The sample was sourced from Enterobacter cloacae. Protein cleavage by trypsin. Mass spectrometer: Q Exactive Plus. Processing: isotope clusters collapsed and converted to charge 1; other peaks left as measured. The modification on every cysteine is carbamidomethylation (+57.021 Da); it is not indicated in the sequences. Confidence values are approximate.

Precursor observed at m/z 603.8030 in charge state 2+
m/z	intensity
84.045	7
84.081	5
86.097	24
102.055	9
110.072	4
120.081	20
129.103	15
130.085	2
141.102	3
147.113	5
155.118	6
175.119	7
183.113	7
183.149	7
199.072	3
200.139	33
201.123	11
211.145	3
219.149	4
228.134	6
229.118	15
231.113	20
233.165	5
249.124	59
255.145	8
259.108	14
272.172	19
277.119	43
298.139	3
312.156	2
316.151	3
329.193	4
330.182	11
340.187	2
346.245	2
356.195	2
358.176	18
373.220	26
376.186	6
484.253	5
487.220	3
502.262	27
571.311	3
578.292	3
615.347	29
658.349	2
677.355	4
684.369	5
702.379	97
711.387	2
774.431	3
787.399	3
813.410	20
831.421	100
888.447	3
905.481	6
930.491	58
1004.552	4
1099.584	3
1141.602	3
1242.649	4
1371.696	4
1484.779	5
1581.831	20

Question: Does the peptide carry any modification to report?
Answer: Nope.

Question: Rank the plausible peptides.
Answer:
1. EFVESLETPR | firm

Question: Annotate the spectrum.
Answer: 831.42 (y7) | 702.38 (y6) | 249.12 (a2) | 930.49 (y8) | 277.12 (b2) | 615.35 (y5) | 502.26 (y4) | 373.22 (y3) | 86.10 (imm. L/I) | 120.08 (imm. F) | 813.41 (y7-H2O) | 272.17 (y2) | 358.18 (b3-H2O) | 229.12 (VE internal) | 259.11 (b2-H2O) | 201.12 (SL internal) | 102.06 (a1) | 255.15 (y2-NH3) | 183.11 (SL-H2O internal) | 175.12 (y1) | 84.05 (imm. E-H2O) | 376.19 (b3) | 484.25 (y4-H2O) | 684.37 (y6-H2O) | 298.14 (VES-H2O internal) | 316.15 (VES internal) | 487.22 (b4-H2O) | 356.20 (y3-NH3)

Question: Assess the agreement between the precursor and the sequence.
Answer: The theoretical value, m/z 603.8037, yields a relative error of -1.1 ppm.

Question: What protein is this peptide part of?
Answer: 6-phosphogluconate dehydrogenase, decarboxylating (DP202_25865, A0A330G227), residues 59 to 68 (other genes whose proteins hold it: 4).

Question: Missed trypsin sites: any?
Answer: None.